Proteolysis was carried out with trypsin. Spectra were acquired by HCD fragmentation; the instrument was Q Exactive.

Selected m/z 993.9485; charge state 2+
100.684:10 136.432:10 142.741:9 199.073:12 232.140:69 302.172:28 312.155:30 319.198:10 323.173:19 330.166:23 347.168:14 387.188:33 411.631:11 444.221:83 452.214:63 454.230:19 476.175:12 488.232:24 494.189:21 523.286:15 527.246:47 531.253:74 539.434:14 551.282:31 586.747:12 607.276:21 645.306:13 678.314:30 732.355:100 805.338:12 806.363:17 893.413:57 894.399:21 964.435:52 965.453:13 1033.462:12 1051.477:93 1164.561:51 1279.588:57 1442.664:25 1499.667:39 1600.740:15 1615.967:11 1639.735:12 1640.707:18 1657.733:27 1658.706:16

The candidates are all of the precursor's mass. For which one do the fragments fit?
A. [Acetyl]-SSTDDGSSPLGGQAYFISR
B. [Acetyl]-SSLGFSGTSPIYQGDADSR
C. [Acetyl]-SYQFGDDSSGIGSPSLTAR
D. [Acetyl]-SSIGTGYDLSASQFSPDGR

Select D ([Acetyl]-SSIGTGYDLSASQFSPDGR).

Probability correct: 0.90
Peaks accounted for: y2 at 232.140; y3 at 347.168; y4 at 444.221; y5 at 531.253; y6 at 678.314; y8 at 893.413; y9 at 964.435; y10 at 1051.477; y11 at 1164.561; y12 at 1279.588; y13 at 1442.664; y14 at 1499.667; y15 at 1600.740; y16 at 1657.733; b3 at 330.166; b4 at 387.188; b5 at 488.232; y10-H2O at 1033.462; y16-H2O at 1639.735; y16-NH3 at 1640.707; b2-H2O at 199.073; b3-H2O at 312.155; b6-H2O at 527.246; b8-H2O at 805.338; a3 at 302.172